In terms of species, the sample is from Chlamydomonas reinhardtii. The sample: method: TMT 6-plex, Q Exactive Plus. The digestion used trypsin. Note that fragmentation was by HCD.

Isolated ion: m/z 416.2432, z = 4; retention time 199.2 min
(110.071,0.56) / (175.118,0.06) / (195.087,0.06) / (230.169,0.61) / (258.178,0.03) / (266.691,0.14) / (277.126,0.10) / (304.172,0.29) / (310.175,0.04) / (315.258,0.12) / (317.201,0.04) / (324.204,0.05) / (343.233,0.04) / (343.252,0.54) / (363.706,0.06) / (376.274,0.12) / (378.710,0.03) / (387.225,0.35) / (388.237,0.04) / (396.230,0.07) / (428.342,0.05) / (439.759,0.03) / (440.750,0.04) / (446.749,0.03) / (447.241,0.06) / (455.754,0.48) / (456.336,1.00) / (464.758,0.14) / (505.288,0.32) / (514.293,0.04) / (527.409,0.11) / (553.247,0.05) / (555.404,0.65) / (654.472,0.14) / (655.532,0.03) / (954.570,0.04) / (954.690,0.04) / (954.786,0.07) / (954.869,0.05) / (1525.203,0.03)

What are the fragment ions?
376.274 = y1, 266.691 = y2++, 324.204 = y3++, 343.252 = b1, 456.336 = b2, 555.404 = b3, 654.472 = b4, 258.178 = y2-NH3++, 387.225 = y5-H3PO4++, 455.754 = y6-H3PO4++, 505.288 = y7-H3PO4++, 315.258 = a1, 428.342 = a2, 527.409 = a3, 195.087 = HG internal, 110.071 = imm(H), 230.169 = tag ion

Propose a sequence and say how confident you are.
[+229.1629]-LLVVHGS[+79.9663]DRK[+229.1629] (prob. 99%)

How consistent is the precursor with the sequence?
From the calculated m/z, 416.2431, an error of +0.3 ppm follows.